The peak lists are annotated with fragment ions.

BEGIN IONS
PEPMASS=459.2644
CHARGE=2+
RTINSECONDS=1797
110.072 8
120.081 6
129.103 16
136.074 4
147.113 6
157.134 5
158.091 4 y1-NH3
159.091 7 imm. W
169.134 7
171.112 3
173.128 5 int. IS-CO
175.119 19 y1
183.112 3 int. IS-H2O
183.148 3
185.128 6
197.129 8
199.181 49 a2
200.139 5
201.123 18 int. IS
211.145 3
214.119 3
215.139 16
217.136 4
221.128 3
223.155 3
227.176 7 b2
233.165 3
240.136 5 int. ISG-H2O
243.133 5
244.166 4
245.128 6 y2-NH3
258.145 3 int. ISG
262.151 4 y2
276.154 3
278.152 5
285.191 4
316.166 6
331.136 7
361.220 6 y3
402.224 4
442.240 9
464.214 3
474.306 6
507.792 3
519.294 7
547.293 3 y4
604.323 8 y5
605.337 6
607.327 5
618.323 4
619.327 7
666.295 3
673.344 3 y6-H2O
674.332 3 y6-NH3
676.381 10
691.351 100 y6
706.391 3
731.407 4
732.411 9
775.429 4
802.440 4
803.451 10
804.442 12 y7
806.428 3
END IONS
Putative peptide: LISGWVSR
Probability: 99%
Also possible: none close
Modified residues: none
Elemental formula: C42H68N12O11
Error: +1.3 ppm
Intensity explained: 52%
Source protein: Exportin-1 (XPO1, E1BE98)
Protein positions: 758-765
Measured neutral mass: 916.514 Da

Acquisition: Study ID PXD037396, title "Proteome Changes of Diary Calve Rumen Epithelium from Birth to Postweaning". Species sampled: Bos taurus. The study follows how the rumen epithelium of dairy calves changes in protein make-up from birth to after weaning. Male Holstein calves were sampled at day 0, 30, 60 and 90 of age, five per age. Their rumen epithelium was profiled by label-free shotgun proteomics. Sample details: strain: Holstein; material: rumen epithelium. Proteins were subjected to digestion with trypsin. The peptide ions were fragmented by HCD; the mass spectrometer was Q Exactive HF.